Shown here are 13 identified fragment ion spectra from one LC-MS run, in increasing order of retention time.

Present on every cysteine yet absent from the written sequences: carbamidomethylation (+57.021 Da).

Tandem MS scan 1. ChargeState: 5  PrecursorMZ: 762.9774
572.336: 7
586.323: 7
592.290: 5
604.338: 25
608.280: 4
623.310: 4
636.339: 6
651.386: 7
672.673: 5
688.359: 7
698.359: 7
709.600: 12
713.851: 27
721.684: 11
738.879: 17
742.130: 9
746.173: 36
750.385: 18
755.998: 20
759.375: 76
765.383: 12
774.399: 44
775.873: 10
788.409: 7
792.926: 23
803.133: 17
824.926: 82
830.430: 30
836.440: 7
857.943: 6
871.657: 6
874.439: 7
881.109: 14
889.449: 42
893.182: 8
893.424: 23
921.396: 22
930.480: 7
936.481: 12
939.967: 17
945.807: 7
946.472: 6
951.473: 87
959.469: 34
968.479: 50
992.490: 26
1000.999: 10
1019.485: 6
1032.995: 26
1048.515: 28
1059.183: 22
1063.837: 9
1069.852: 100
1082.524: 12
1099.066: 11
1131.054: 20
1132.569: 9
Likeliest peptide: KLSSSTPEEPDHNKPVEGTETATRPATNAELM(+15.99)ASAK
Confidence: probable
Other possibilities: none in contention
Formula: C158H260N46O61S
Calculated mass: 3809.8378 Da
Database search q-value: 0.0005
Residues whose order the peaks leave open: K1-T6, P7-E8, P10-K14, R24-N28, L31-K36
Labelled peaks:
  586.323 b6-H2O
  592.290 int PDHNK
  604.338 b6
  636.339 y6
  688.359 y13++
  721.684 b20+++
  738.879 y14++
  759.375 precursor-H2O^5
  765.383 y7
  774.399 y15++
  775.873 b14++
  792.926 y16-CH4SO++
  824.926 y16++
  830.430 b8
  889.449 y17++
  936.481 y19-CH4SO++
  939.967 y18++
  951.473 y27+++
  959.469 b9
  968.479 y19++
  992.490 b28+++
  1000.999 y20-CH4SO++
  1032.995 y20++
  1059.183 b30+++
  1069.852 y30+++
  1082.524 y21++
  1099.066 y22-CH4SO++
  1131.054 y22++

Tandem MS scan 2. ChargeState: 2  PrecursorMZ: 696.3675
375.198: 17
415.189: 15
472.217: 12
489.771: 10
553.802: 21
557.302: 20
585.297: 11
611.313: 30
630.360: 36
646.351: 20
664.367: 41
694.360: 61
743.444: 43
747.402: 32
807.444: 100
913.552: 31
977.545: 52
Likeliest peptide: GLDEGILSM(+15.99)KAGGK
Confidence: probable
Other possibilities: none in contention
Formula: C58H102N16O21S
Calculated mass: 1390.7126 Da
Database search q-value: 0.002
Residues whose order the peaks leave open: G1-L2, G5-I6, S8-K14
Labelled peaks:
  415.189 b4
  553.802 y11++
  585.297 b6
  611.313 y12++
  630.360 y7-CH4SO
  664.367 precursor-CH4SO++
  694.360 y7
  743.444 y8-CH4SO
  807.444 y8
  913.552 y10-CH4SO
  977.545 y10

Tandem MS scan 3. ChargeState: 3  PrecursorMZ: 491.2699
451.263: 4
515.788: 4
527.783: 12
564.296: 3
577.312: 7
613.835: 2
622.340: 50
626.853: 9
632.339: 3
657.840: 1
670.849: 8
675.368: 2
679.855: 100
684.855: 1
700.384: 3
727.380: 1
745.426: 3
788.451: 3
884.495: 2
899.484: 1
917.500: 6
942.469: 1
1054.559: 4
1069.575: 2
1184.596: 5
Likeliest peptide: IDVNERITNLER
Confidence: secure
Other possibilities: none in contention
Formula: C61H106N20O22
Calculated mass: 1470.7791 Da
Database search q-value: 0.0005
Residues whose order the peaks leave open: V3-N4, T8-R12
Labelled peaks:
  451.263 y7++
  515.788 y8++
  564.296 y9-NH3++
  613.835 y10-NH3++
  622.340 y10++
  632.339 y5
  670.849 y11-H2O++
  679.855 y11++
  727.380 b6
  745.426 y6
  884.495 y7-NH3
Apparently also in the isolation window: AFVVHELKDDLGK [z=3] - y6 675.368, y7 788.451, y8 917.500, y9 1054.559

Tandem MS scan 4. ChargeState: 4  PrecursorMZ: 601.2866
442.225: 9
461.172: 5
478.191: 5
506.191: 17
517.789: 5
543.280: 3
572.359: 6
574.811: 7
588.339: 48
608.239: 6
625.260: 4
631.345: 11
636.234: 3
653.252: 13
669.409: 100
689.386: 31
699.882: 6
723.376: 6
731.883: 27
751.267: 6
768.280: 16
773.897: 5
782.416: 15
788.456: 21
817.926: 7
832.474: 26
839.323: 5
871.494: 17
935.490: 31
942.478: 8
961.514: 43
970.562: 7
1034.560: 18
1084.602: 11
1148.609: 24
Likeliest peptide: FEDNFDATSNLNVM(+15.99)VTPTDKK
Confidence: secure
Other possibilities: none in contention
Formula: C103H160N26O38S
Calculated mass: 2401.1108 Da
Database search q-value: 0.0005
Taxon: Arabidopsis thaliana
Residues whose order the peaks leave open: F1-N4, S9-N10, P17-K21
Labelled peaks:
  478.191 a4
  506.191 b4
  517.789 y9++
  574.811 y10++
  588.339 y5
  625.260 a5
  631.345 y11++
  636.234 b5-NH3
  653.252 b5
  689.386 y6
  699.882 y13-CH4SO++
  723.376 y13-NH3++
  731.883 y13++
  751.267 b6-NH3
  768.280 b6
  773.897 y14-NH3++
  782.416 y14++
  788.456 y7
  817.926 y15++
  839.323 b7
  871.494 y8-CH4SO
  935.490 y8
  970.562 y9-CH4SO
  1034.560 y9
  1084.602 y10-CH4SO
  1148.609 y10

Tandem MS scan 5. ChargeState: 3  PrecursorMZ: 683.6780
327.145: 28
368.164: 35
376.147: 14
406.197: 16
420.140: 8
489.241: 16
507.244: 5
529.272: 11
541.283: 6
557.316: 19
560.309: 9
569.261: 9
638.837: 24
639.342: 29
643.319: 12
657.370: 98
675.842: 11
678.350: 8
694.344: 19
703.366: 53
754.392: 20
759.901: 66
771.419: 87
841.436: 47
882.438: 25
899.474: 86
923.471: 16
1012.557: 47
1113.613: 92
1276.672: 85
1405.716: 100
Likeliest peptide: GFYYIEYTLQNPGEARK
Confidence: secure
Other possibilities: none in contention
Formula: C95H137N23O28
Calculated mass: 2048.0003 Da
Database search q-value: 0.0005
Taxon: Arabidopsis thaliana
Residues whose order the peaks leave open: G1-Y3, G13-K17
Labelled peaks:
  368.164 b3
  406.197 int YIE
  507.244 int IEYT
  557.316 y10++
  560.309 y5
  569.261 int YYIE
  638.837 y11++
  639.342 y11++ isotope
  657.370 y6
  694.344 y12-H2O++
  703.366 y12++
  754.392 y7-NH3
  759.901 y13++
  771.419 y7
  841.436 y14++
  882.438 y8-NH3
  899.474 y8
  1012.557 y9
  1113.613 y10
  1276.672 y11
  1405.716 y12

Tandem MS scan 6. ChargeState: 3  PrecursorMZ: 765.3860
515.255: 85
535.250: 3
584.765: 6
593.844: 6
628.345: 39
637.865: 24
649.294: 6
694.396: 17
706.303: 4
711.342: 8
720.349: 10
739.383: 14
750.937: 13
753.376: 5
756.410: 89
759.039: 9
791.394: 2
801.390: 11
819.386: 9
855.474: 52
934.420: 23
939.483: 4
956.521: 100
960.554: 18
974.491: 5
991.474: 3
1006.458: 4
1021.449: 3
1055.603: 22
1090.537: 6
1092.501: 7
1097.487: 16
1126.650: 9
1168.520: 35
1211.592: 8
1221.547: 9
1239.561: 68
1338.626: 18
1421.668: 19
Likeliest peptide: FKEEDGIDYAAVTVQLPGGER
Confidence: secure
Other possibilities: none in contention
Formula: C101H156N26O35
Calculated mass: 2293.1226 Da
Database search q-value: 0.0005
Residues whose order the peaks leave open: F1-D5, P17-R21
Labelled peaks:
  515.255 y5
  584.765 b10++
  628.345 y6
  649.294 b5
  706.303 b6
  711.342 b13-H2O++
  720.349 b13++
  739.383 y7-NH3
  756.410 y7
  791.394 a7
  801.390 b7-H2O
  819.386 b7
  855.474 y8
  934.420 b8
  939.483 y9-NH3
  956.521 y9
  1055.603 y10
  1097.487 b9
  1168.520 b10
  1221.547 b11-H2O
  1239.561 b11
  1338.626 b12
  1421.668 b13-H2O

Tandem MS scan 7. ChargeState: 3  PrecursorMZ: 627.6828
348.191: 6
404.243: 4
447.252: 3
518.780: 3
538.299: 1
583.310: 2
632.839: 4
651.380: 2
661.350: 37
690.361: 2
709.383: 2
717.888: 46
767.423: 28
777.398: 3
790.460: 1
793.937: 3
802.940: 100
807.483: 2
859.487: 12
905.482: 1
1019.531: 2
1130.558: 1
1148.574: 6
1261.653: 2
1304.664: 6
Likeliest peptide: YLAVLGVENDRLYSIR
Confidence: secure
Other possibilities: none in contention
Formula: C85H137N23O25
Calculated mass: 1880.0156 Da
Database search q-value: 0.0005
Residues whose order the peaks leave open: N9-D10, Y13-R16
Labelled peaks:
  348.191 b3
  404.243 y6++
  447.252 b4
  518.780 y8++
  538.299 y4
  583.310 y9++
  632.839 y10++
  651.380 y5
  661.350 y11++
  709.383 y12-NH3++
  717.888 y12++
  767.423 y13++
  790.460 y6-NH3
  793.937 y14-H2O++
  802.940 y14++
  807.483 y6
  859.487 y15++
  905.482 y7-NH3
  1019.531 y8-NH3
  1148.574 y9-NH3
  1304.664 y11-NH3

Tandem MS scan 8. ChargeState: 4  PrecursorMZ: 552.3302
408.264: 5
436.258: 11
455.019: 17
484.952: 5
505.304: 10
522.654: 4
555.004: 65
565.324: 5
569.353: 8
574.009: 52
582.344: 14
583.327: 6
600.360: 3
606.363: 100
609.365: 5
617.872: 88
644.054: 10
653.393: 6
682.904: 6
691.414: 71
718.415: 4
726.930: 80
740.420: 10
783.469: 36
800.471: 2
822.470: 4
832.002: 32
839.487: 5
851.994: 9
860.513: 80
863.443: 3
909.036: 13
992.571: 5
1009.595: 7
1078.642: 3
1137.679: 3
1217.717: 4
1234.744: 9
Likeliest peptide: LYIPGPLAFPKGLVSAPGRPR
Confidence: secure
Other possibilities: none in contention
Formula: C105H168N28O24
Calculated mass: 2205.2786 Da
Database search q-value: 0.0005
Residues whose order the peaks leave open: L1-Y2, G12-L13, P17-R21
Labelled peaks:
  436.258 int PGPLA
  455.019 y18++++
  484.952 y14+++
  505.304 y10++
  522.654 y15+++
  555.004 y16+++
  565.324 y5-NH3
  569.353 y11++
  574.009 y17+++
  582.344 y5
  583.327 int PGPLAF
  606.363 y18+++
  609.365 y12-NH3++
  617.872 y12++
  644.054 y19+++
  653.393 y6
  682.904 y13-NH3++
  691.414 y13++
  718.415 y14-NH3++
  726.930 y14++
  740.420 y7
  783.469 y15++
  822.470 y8-NH3
  832.002 y16++
  839.487 y8
  851.994 y17-NH3++
  860.513 y17++
  909.036 y18++
  992.571 y10-NH3
  1009.595 y10
  1137.679 y11
  1217.717 y12-NH3
  1234.744 y12

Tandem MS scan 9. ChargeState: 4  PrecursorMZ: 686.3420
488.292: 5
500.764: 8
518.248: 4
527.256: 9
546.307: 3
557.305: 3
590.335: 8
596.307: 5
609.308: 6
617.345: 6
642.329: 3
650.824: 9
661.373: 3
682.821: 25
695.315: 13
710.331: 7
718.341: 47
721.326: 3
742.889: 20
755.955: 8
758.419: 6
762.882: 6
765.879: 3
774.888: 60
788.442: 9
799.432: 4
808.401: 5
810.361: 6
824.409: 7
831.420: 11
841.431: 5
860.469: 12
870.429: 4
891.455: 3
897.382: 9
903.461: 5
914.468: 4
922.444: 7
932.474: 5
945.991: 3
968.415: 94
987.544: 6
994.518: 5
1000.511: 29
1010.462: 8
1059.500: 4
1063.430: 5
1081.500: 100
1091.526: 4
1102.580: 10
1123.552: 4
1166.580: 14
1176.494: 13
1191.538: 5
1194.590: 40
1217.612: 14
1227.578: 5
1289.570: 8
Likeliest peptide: ASDFREFDLILAM(+15.99)DDQNKEDILK
Confidence: probable
Other possibilities: none in contention
Formula: C119H188N30O42S
Calculated mass: 2741.3218 Da
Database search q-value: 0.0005
Residues whose order the peaks leave open: A1-D8, Q16-K18, E19-K23
Labelled peaks:
  609.308 y10++
  617.345 y5
  650.824 y11-CH4SO++
  682.821 y11++
  718.341 y12++
  742.889 y13-CH4SO++
  765.879 y13-H2O++
  774.888 y13++
  799.432 y14-CH4SO++
  831.420 y14++
  968.415 b8
  987.544 y8
  1081.500 b9
  1102.580 y9
  1194.590 b10
  1217.612 y10

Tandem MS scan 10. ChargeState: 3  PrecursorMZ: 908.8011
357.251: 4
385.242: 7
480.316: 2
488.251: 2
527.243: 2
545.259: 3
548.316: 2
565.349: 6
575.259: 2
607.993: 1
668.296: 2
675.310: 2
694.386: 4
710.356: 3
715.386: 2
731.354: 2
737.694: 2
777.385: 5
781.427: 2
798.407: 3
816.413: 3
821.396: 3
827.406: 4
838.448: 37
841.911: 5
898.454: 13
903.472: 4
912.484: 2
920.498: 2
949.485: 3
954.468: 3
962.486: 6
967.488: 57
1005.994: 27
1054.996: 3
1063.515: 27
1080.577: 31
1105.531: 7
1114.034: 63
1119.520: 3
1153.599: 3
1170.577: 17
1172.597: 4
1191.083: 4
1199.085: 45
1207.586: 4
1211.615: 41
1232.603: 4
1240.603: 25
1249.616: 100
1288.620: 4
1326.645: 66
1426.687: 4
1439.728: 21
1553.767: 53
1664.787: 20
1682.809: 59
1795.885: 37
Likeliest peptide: ILTGLTDSQLENLDMIEGSEYVRK
Confidence: secure
Other possibilities: none in contention
Formula: C117H194N30O42S
Calculated mass: 2723.3688 Da
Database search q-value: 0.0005
Residues whose order the peaks leave open: Y21-K24
Labelled peaks:
  357.251 a4
  385.242 b4
  480.316 b5-H2O
  548.316 y4-NH3
  565.349 y4
  694.386 y5
  777.385 y13++
  781.427 y6
  838.448 y7
  841.911 y14++
  898.454 y15++
  912.484 b9-NH3
  949.485 y8-H2O
  962.486 y16++
  967.488 y8
  1005.994 y17++
  1054.996 y18-NH3++
  1063.515 y18++
  1080.577 y9
  1105.531 y19-NH3++
  1114.034 y19++
  1153.599 b11-H2O
  1170.577 y20++
  1199.085 y21++
  1211.615 y10
  1240.603 y22-H2O++
  1249.616 y22++
  1326.645 y11
  1439.728 y12
  1553.767 y13
  1664.787 y14-H2O
  1682.809 y14
  1795.885 y15

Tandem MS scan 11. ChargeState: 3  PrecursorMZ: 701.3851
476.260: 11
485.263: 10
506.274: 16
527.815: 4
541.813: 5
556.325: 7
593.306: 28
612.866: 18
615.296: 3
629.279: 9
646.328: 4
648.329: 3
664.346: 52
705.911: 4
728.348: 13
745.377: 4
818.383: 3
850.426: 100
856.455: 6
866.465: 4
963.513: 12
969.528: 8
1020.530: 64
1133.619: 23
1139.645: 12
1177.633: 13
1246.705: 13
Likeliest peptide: (+42.01)-AEKEEVKLLGIWASPFSR
Confidence: secure
Other possibilities: none in contention
Formula: C97H152N24O28
Calculated mass: 2101.1208 Da
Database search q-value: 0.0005
Residues whose order the peaks leave open: A1-K3, P15-R18
Labelled peaks:
  476.260 b8-H2O++
  485.263 b8++
  506.274 y4
  541.813 b9++
  593.306 y5
  629.279 b5
  646.328 y6-H2O
  664.346 y6
  728.348 b6
  850.426 y7
  856.455 b7
  866.465 y15++
  963.513 y8
  969.528 b8
  1020.530 y9
  1133.619 y10
  1139.645 b10
  1246.705 y11

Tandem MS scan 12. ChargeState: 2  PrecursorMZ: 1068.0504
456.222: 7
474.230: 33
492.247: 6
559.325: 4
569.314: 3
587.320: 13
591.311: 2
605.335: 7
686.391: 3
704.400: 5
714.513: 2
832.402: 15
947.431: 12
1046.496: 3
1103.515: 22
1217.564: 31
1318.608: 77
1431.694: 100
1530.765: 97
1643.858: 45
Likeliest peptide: SFGSLIVLTNGVDMNLPSDR
Confidence: secure
Other possibilities: none in contention
Formula: C92H151N25O31S
Calculated mass: 2134.0729 Da
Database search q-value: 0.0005
Residues whose order the peaks leave open: S1-L5, M14-N15, P17-R20
Labelled peaks:
  456.222 y4-H2O
  474.230 y4
  492.247 b5
  569.314 y5-H2O
  587.320 y5
  605.335 b6
  686.391 b7-H2O
  704.400 b7
  832.402 y7
  947.431 y8
  1046.496 y9
  1103.515 y10
  1217.564 y11
  1318.608 y12
  1431.694 y13
  1530.765 y14
  1643.858 y15

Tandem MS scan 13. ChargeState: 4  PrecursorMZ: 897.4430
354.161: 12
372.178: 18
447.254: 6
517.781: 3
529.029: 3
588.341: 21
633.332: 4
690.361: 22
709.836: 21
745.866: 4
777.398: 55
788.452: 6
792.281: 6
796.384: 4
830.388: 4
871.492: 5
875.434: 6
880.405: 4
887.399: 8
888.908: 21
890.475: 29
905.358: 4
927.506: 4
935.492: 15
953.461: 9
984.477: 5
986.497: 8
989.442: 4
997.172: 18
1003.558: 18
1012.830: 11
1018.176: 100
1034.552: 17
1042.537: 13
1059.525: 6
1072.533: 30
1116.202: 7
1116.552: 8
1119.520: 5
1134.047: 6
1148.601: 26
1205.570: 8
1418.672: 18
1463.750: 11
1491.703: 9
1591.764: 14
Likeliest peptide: EIEYPGQVLRFEDNFDATSNLNVM(+15.99)VTPTDKK
Confidence: probable
Other possibilities: none in contention
Formula: C157H244N40O54S
Calculated mass: 3585.7297 Da
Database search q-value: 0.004
Taxon: Arabidopsis thaliana
Residues whose order the peaks leave open: E1-E3, P5-F15, D16-L21, V25-T26, P27-K31
Labelled peaks:
  354.161 b3-H2O
  372.178 b3
  517.781 y9++
  588.341 y5
  788.452 y7
  871.492 y8-CH4SO
  875.434 y16++
  935.492 y8
  1018.176 y27+++
  1034.552 y9
  1072.533 y28+++
  1119.520 y20-NH3++
  1148.601 y10
  1491.703 b26-NH3++

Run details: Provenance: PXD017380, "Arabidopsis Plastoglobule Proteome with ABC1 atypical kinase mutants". Sampled organism(s): Arabidopsis thaliana. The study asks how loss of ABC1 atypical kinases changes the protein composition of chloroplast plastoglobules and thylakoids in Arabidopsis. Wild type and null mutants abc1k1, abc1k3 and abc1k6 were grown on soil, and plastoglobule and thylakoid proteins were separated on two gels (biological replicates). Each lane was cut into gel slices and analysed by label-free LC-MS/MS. Sample details: strain: Col-0; time: 2.5 weeks growth; medium: soil, 16 hour photoperiod. The peptides come from proteins digested with trypsin. The mass spectrometer was Q Exactive.